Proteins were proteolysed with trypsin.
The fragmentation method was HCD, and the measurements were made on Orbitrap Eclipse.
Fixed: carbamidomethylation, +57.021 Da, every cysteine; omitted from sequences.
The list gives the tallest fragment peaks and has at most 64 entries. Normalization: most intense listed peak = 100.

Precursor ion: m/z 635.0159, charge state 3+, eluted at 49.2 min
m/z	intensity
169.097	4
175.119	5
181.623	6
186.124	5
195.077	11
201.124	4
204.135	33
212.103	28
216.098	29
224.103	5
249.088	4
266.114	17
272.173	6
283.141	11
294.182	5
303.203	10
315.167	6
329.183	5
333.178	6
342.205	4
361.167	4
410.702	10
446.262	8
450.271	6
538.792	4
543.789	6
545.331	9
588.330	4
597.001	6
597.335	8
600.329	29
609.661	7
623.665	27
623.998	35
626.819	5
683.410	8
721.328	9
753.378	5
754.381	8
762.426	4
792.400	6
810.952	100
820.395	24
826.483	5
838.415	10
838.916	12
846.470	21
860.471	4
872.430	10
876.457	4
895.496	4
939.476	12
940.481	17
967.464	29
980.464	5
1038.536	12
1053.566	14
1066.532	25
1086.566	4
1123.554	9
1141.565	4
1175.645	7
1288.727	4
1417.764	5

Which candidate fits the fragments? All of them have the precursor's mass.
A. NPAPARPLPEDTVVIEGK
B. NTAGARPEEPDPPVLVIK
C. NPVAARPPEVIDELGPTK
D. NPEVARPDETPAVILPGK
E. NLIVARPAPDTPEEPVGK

Chosen: A (NPAPARPLPEDTVVIEGK). For the b and y ions, the match counts are 13 for A, 1 for B, 2 for C, 3 for D and 2 for E.

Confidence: 99%
Peak assignments: 810.952 (y15(2+)), 204.135 (y2), 600.329 (y11(2+)), 212.103 (b2), 846.470 (y16(2+)), 266.114 (b3-NH3), 195.077 (b2-NH3), 283.141 (b3), 545.331 (y5), 597.335 (y17(3+) isotope), 446.262 (y4), 333.178 (y3), 597.001 (y17(3+)), 543.789 (y10(2+)), 315.167 (y3-H2O), 186.124 (y2-H2O), 342.205 (int VIE), 1141.565 (b11-NH3), 1086.566 (y10), 860.471 (y8), 762.426 (y14(2+))